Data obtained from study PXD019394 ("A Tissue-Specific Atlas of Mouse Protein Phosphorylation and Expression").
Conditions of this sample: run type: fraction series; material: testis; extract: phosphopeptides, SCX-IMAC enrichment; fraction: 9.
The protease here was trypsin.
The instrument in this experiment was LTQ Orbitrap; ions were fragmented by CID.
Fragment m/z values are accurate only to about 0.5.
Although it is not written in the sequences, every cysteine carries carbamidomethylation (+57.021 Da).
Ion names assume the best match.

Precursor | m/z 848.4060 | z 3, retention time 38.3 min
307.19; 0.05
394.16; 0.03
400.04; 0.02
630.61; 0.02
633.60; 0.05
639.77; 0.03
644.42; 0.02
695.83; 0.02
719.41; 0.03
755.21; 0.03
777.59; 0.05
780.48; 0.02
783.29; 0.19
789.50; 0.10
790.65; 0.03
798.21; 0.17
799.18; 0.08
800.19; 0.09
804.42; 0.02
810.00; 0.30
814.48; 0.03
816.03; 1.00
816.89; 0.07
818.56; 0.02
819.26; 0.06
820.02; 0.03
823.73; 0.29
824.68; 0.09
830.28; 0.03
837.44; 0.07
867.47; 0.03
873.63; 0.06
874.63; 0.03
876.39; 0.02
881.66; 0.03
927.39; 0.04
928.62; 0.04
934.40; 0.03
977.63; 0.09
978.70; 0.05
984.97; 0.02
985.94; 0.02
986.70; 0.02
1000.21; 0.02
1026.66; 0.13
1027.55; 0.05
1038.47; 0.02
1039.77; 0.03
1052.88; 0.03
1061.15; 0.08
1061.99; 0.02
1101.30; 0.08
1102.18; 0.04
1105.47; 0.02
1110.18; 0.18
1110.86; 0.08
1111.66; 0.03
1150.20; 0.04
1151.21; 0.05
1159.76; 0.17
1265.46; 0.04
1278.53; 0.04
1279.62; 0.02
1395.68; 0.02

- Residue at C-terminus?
  K, that is, lysine.

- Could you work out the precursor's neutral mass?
  (m/z − 1.00728) × 3 = 2542.196 Da.

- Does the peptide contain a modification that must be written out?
  Yes, the peptide is modified: phosphorylation on S4 and phosphorylation on S7.

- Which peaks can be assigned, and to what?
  [(927.39, "y(8)"), (633.60, "y(11)^2"), (1026.66, "y(18)^2"), (1110.18, "y(19)^2"), (1159.76, "y(20)^2"), (1278.53, "b(11)"), (780.48, "y(7)-H2O"), (977.63, "y(18)-H3PO4^2"), (1061.15, "y(19)-H3PO4^2"), (307.19, "b(3)-H2O"), (755.21, "b(7)-H3PO4"), (695.83, "b(13)-H3PO4^2"), (1150.20, "b(21)-H3PO4^2"), (816.03, "precursor-H3PO4^3"), (1279.62, "b(11) 13C")]

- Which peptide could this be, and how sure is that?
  {"KPVS[+79.9663]PPS[+79.9663]PKAEPIQEPPTCVPK": 0.99}

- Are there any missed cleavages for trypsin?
  1 found, after K9.